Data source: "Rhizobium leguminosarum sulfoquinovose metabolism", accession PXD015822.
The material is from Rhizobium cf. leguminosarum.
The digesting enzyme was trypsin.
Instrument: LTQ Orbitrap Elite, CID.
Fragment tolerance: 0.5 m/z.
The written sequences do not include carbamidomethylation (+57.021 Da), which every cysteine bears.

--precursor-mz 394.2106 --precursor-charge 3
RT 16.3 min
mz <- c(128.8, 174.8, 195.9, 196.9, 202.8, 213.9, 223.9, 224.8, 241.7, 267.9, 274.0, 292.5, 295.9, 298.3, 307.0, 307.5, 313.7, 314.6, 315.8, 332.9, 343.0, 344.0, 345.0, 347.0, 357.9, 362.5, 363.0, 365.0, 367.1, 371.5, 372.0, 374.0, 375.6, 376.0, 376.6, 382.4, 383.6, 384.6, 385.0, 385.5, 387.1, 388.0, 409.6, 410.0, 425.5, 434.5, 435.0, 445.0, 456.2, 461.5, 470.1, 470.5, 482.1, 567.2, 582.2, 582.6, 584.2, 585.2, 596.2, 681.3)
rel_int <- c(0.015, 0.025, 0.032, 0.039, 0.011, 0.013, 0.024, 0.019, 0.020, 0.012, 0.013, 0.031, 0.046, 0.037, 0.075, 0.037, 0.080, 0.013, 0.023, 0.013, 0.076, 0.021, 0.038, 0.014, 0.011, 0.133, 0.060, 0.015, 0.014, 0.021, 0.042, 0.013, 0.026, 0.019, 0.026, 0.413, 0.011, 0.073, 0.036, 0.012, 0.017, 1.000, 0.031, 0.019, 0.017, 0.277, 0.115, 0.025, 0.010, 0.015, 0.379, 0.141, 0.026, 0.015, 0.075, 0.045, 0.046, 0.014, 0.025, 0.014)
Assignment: QIASGQNHAVR
Certainty: firm
Bond coverage: 4 of 10; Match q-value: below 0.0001; Neutral mass: 1179.610 Da
Fragment matches: {"362.5": "y6(2+)", "388.0": "precursor-18(3+)", "434.5": "y8(2+)", "470.1": "y9(2+)", "596.2": "y5"}